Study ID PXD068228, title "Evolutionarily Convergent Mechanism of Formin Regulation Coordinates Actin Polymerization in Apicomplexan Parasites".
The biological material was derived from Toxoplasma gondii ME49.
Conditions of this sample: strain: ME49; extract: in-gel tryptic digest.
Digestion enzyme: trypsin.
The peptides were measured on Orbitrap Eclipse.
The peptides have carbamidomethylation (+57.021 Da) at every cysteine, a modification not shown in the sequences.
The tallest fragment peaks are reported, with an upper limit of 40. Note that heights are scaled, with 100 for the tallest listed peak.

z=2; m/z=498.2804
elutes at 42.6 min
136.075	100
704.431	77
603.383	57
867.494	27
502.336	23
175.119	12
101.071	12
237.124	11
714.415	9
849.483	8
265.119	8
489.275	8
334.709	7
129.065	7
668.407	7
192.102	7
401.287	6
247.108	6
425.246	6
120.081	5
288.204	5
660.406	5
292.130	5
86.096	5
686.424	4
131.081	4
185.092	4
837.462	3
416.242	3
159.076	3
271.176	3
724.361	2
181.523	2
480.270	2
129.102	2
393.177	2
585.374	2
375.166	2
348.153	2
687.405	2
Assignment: GAYTTTLLR [very strong]
Molecular formula: C44H74N12O14
Error: +1.5 ppm
Share of listed intensity explained: 86%
Bonds covered: 7 of 8
Protein: Anonymous antigen-1, putative (TGME49_312630, S8ERI9)
Observed mass: 994.546 Da
Peak labels:
m/z 86.096: L/I immonium
m/z 101.071: a2+
m/z 129.065: b2+
m/z 136.075: Y immonium
m/z 175.119: y1+
m/z 237.124: internal YT-CO
m/z 247.108: internal YT-H2O
m/z 265.119: internal YT
m/z 271.176: y2-NH3+
m/z 288.204: y2+
m/z 292.130: b3+
m/z 375.166: b4-H2O+
m/z 393.177: b4+
m/z 401.287: y3+
m/z 425.246: y7-H2O++
m/z 489.275: parent-H2O++
m/z 502.336: y4+
m/z 585.374: y5-H2O+
m/z 603.383: y5+
m/z 686.424: y6-H2O+
m/z 687.405: y6-NH3+
m/z 704.431: y6+
m/z 849.483: y7-H2O+
m/z 867.494: y7+